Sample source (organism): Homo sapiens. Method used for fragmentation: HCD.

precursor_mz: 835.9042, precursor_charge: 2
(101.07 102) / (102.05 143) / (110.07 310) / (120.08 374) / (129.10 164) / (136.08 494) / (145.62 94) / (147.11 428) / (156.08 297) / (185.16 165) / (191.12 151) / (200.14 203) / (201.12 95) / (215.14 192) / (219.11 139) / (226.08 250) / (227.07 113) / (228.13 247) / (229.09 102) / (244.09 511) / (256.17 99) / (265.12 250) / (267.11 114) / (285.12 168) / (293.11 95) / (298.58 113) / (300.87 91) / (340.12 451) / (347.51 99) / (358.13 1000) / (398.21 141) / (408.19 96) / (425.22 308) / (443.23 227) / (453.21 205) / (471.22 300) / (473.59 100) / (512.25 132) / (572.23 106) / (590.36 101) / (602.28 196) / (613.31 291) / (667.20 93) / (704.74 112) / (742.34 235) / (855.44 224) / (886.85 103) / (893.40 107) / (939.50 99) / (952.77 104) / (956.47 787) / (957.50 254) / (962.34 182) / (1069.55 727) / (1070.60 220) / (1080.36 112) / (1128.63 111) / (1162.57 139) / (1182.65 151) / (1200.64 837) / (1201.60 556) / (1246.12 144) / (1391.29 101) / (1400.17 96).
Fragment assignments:
m/z 102.05: a(1)
m/z 110.07: H immonium
m/z 156.08: y(1)
m/z 226.08: b(2)-H2O
m/z 227.07: b(2)-NH3
m/z 244.09: b(2)
m/z 267.11: y(2)-H2O
m/z 285.12: y(2)
m/z 340.12: b(3)-H2O
m/z 358.13: b(3)
m/z 398.21: y(3)
m/z 443.23: a(4)
m/z 453.21: b(4)-H2O
m/z 471.22: b(4)
m/z 512.25: y(4)
m/z 613.31: y(5)
m/z 742.34: y(6)
m/z 956.47: y(8)
m/z 1069.55: y(9)
Call: ENNIMITLETNIEH [99%]
PTMs: none | Chemical formula: C70H115N19O26S | Theoretical neutral mass: 1669.7981 Da | Precursor mass error: -2.6 ppm | Share of listed intensity explained: 43% | Backbone bonds with an ion: 11 of 13 | Protein's organism: Homo sapiens | Order not fixed by the main ion series: E1-N2, T7-L8